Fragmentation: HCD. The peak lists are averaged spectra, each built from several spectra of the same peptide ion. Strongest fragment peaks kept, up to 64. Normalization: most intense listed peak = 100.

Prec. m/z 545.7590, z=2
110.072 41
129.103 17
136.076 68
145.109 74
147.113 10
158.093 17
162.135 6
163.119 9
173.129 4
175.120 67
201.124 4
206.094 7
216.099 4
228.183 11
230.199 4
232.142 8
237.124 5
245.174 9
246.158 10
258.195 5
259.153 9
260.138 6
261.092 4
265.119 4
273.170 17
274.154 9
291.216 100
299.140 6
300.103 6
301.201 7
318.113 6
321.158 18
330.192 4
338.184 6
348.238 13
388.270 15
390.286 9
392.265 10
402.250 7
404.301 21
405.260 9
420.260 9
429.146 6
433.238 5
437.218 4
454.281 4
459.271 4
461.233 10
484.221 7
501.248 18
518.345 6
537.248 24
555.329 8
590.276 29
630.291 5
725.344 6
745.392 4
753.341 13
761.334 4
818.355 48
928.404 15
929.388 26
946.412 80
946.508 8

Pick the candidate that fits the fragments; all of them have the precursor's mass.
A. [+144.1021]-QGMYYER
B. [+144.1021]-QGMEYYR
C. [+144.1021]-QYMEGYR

B fits best. A count of matched b and y ions gives 7 for A, 11 for B and 5 for C.

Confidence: confident, 99%
Marked peaks: y(1)+ +R 175.120, y(2)+ +Y 338.184, y(3)+ +Y 501.248, y(4)+ +E 630.291, y(5)+ +M 761.334, y(6)+ +G 818.355, b(1)+ +[+144.1021]-Q 273.170, b(2)+ +G 330.192, b(3)+ +M 461.233, b(4)+ +E 590.276, b(5)+ +Y 753.341, y(1)-NH3+ 158.093, y(2)-NH3+ 321.158, y(3)-NH3+ 484.221, a(1)+ 245.174, a(3)+ 433.238, a(5)+ 725.344, p-NH3++ 537.248, int GME-H2O 300.103, int GME 318.113, Y immonium 136.076, cleaved tag 145.109